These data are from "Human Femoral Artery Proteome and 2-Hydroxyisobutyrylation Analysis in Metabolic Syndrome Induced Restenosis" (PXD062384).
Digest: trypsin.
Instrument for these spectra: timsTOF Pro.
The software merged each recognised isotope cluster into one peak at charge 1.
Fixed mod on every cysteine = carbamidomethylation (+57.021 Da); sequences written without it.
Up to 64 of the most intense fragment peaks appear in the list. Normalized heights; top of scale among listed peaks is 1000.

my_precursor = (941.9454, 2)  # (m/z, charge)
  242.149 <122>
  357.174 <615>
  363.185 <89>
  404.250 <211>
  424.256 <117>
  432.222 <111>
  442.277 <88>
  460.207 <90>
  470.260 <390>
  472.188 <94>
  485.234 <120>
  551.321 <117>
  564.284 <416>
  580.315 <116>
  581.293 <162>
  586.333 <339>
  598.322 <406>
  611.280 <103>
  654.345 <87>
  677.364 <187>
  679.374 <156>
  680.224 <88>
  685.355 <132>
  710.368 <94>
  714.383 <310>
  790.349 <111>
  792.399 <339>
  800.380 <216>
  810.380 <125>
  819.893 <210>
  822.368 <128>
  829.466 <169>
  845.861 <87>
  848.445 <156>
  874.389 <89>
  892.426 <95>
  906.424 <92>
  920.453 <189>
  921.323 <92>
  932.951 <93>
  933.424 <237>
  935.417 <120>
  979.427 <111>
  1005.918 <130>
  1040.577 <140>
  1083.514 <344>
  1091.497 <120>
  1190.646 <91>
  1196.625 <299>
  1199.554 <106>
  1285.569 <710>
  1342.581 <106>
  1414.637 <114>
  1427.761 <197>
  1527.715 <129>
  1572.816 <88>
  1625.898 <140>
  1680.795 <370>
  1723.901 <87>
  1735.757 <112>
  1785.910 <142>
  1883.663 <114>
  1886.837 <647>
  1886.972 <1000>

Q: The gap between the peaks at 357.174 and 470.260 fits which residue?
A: The peaks are 113.086 apart, matching leucine or isoleucine (L/I) with residue mass 113.084.

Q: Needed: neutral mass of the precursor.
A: 1881.876 Da, which is the difference m/z − 1.00728 multiplied by 2.

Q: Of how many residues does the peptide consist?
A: It has 16 residues.

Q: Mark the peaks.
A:
y4 404.250
y5 564.284
y6 677.364
y7 792.399
y8 920.453
y9 1083.514
y11 1285.569
b3 357.174
b4 470.260
b5 598.322
b6 685.355
b7 800.380
b9 1091.497
b5-H2O 580.315
b5-NH3 581.293
prec-H2O++ 932.951
prec-NH3++ 933.424
internal DQLQ 485.234

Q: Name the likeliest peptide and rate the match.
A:
1. IDQLQSDYQDLCSIGK, 0.98

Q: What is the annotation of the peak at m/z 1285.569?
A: What appears at m/z 1285.569 is y11, namely the last 11 residues (SDYQDLCSIGK), charge 1+.

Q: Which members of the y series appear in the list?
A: y4, y5, y6, y7, y8, y9 and y11.

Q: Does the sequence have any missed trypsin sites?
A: None present.